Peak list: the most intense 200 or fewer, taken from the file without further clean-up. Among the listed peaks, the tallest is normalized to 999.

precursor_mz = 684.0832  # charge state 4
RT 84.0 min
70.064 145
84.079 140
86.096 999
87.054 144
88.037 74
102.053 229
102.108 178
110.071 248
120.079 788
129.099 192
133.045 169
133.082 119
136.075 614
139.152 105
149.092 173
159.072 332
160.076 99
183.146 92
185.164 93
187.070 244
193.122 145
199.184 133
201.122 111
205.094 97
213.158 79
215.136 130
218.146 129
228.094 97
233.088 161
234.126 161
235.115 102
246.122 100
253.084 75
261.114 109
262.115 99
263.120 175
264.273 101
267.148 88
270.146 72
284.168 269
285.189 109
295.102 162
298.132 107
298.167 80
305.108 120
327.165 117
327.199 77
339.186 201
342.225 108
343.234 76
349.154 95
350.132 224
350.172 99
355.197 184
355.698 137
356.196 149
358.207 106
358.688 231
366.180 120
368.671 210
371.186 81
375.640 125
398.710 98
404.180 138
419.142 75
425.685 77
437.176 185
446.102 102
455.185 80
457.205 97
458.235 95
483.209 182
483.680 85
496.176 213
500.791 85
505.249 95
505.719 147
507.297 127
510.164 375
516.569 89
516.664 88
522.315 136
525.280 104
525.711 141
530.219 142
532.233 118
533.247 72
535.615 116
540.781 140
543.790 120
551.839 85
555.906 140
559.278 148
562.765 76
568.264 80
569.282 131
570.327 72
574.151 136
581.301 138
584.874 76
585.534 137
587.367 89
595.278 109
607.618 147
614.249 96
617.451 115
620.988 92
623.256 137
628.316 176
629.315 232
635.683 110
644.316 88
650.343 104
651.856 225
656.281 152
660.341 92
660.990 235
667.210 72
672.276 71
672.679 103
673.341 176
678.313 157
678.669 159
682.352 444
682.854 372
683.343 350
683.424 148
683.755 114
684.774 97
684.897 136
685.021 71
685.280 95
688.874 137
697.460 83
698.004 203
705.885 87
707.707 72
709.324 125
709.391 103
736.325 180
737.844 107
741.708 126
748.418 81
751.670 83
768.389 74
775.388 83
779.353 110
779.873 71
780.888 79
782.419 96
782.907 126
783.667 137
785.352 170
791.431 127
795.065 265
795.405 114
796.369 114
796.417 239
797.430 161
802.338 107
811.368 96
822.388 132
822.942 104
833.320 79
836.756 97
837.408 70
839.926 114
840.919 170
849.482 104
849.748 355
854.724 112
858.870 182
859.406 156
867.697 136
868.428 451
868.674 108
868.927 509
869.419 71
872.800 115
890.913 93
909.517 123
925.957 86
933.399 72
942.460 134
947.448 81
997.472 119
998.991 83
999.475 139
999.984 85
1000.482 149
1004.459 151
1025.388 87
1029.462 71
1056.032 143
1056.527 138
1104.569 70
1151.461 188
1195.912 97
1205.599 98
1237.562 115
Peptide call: DAYC[Carbamidomethyl]LLNFGDSITTDHISPAGSIHK with an M+1 precursor
Confidence in the match: medium, 75%
Not ruled out: DAYC[Carbamidomethyl]LLN[Deamidated]FGDSITTDHISPAGSIHK, very low, 10%
Interpreted peaks for the leading candidate:
- immonium P, 70.064
- immonium L/I, 86.096
- immonium N, 87.054
- a1, 88.037
- immonium H, 110.071
- immonium F, 120.079
- immonium Y, 136.075
- b2, 187.070
- y2-17, 267.148
- y2, 284.168
- y6-17^2, 298.167
- b3, 350.132
- y7^2, 355.197
- y7^2 isotope, 355.698
- y8^2, 398.710
- internal-TTDH, 455.185
- b4, 510.164
- y11^2, 581.301
- b5, 623.256
- y18^3, 628.316
- y13-18^2, 673.341
- y13^2, 682.352
- y13^2 isotope, 682.854
- y7, 709.391
- b6, 736.325
- y21^3, 741.708
- y15^2, 782.419
- y22^3, 795.065
- y22^3 isotope, 795.405
- y8, 796.417
- y16^2, 839.926
- y17^2, 868.428
- y17^2 isotope, 868.927
- y9, 909.517
- y19^2, 998.991
- b10-18, 1151.461

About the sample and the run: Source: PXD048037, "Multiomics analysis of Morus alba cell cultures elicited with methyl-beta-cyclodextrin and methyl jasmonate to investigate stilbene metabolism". organism=Morus alba. The digestion used trypsin. Mass spectrometer 6550 iFunnel Q-TOF LC/MS, fragmentation CID.